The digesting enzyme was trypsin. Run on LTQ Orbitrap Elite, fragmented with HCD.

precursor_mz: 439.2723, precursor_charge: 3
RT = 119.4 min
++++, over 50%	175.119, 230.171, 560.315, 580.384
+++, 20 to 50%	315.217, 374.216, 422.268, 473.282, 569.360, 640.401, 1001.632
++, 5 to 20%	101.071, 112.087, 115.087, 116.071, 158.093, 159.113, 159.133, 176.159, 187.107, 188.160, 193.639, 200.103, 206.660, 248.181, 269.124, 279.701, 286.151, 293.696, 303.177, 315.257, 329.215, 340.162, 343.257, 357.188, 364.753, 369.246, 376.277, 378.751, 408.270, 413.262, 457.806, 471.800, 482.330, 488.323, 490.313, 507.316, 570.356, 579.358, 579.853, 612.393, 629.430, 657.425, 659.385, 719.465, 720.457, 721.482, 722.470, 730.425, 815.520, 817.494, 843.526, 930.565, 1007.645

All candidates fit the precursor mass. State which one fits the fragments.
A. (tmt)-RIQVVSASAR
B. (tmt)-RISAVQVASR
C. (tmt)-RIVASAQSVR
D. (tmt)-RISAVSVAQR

D, peptide (tmt)-RISAVSVAQR. Counting the matched b and y ions gives 2 for A, 9 for B, 4 for C and 16 for D.

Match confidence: secure
Fragment ions: 175.119 y1, 303.177 y2, 374.216 y3, 473.282 y4, 560.315 y5, 659.385 y6, 730.425 y7, 193.639 b1++, 293.696 b3++, 657.425 b4, 329.215 b4++, 378.751 b5++, 843.526 b6, 422.268 b6++, 471.800 b7++, 507.316 b8++, 158.093 y1-NH3, 286.151 y2-NH3, 357.188 y3-NH3, 482.330 b2-NH3, 569.360 b3-NH3, 640.401 b4-NH3, 413.262 b6-H2O++, 629.430 a4, 159.113 int(VS-CO), 187.107 int(VS), 200.103 int(AQ), 101.071 imm. Q, 112.087 imm. R-NH3, 230.171 tag ion